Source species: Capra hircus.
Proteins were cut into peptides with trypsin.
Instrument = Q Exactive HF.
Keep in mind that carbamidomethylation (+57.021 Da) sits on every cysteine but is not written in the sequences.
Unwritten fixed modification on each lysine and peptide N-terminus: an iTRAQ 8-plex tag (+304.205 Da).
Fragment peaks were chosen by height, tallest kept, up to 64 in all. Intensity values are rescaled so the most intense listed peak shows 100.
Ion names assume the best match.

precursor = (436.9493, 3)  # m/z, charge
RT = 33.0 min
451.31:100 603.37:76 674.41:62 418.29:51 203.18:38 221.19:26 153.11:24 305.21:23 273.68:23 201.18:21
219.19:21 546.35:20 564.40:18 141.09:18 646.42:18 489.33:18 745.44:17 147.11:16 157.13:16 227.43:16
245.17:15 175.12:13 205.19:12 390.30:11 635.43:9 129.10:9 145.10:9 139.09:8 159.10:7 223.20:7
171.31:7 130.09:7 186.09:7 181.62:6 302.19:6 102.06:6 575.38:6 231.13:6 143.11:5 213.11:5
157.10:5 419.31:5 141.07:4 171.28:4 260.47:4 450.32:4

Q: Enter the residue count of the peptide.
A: A total of 8 residues.

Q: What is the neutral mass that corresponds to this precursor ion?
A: It comes to 1307.826 Da, via (m/z − 1.00728) × 3.

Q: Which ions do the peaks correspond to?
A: internal AGG (186.09) | a1 (390.30) | b1 (418.29) | y1 (451.31) | b2 (489.33) | b3 (546.35) | y2 (564.40) | a4 (575.38) | b4 (603.37) | y3 (635.43) | a5 (646.42) | b5 (674.41) | b6 (745.44)

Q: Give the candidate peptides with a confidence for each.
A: LAGGAAIK
How sure: confident
Not ruled out: -

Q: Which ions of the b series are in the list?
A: b1, b2, b3, b4, b5 and b6.

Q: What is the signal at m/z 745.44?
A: The peak at m/z 745.44 is assigned to b6, which represents the first 6 residues (LAGGAA), charge 1+.

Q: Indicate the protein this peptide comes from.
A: Heterogeneous nuclear ribonucleoprotein D-like (HNRNPDL, A0A452E357), residues 69 to 76 (not unique: other genes encoding it, 2).